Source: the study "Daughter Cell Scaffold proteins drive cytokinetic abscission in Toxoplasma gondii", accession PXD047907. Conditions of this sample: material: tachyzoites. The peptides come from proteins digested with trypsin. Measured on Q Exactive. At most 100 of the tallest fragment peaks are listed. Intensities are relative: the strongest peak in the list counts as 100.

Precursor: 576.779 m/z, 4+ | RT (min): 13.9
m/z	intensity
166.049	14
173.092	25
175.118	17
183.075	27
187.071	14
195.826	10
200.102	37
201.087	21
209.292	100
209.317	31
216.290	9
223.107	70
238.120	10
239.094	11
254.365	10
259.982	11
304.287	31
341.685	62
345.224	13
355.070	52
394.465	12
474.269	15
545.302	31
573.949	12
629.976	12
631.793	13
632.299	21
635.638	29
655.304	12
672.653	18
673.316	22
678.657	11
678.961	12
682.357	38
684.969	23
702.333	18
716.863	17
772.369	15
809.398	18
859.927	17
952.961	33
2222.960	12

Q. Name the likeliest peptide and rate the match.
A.
* AQAEGETGQHLEENKHAEVAR - very high, 99%

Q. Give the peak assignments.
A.
173.092	AE-CO internal
175.118	y1
183.075	b2-NH3
187.071	EG internal
200.102	b2
201.087	AE internal
341.685	y6^2
345.224	y3
474.269	y4
545.302	y5
635.638	y17^3
678.657	y18^3
682.357	y6
702.333	y19^3
716.863	y12^2
772.369	y13-NH3^2
809.398	y14^2
859.927	y15^2
952.961	y17^2

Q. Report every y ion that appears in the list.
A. y1, y3, y4, y5, y6, y12, y14, y15, y17, y18 and y19.